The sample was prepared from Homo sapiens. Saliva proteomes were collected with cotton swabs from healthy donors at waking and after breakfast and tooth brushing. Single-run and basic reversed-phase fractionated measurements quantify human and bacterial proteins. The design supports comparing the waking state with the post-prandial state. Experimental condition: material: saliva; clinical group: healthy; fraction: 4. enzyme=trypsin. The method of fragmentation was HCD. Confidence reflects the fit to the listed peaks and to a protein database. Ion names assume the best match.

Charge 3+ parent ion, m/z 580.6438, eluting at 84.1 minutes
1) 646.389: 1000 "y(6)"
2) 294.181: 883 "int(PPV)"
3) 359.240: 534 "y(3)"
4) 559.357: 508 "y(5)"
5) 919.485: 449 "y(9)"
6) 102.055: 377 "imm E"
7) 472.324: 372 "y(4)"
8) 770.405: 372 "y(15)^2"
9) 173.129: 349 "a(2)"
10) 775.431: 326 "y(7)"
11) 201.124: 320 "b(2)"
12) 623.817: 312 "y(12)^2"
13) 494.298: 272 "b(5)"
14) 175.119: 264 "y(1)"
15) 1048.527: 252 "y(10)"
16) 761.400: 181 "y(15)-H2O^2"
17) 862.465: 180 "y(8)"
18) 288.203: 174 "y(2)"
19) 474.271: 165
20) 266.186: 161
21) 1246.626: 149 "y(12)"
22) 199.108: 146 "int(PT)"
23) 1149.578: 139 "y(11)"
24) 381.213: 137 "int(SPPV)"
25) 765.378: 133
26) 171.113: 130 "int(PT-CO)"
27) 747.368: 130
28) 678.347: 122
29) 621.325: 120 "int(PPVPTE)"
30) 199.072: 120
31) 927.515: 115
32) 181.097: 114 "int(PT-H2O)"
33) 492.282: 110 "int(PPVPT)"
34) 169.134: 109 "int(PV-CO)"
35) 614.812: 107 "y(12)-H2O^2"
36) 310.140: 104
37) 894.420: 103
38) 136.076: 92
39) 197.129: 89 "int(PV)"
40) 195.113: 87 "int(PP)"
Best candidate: ISPPVPTEGSESSLALR (0.99)
Mods: none
Precursor neutral mass: 1738.910 Da
Stretches of unproven order: I1-S2, P3-V5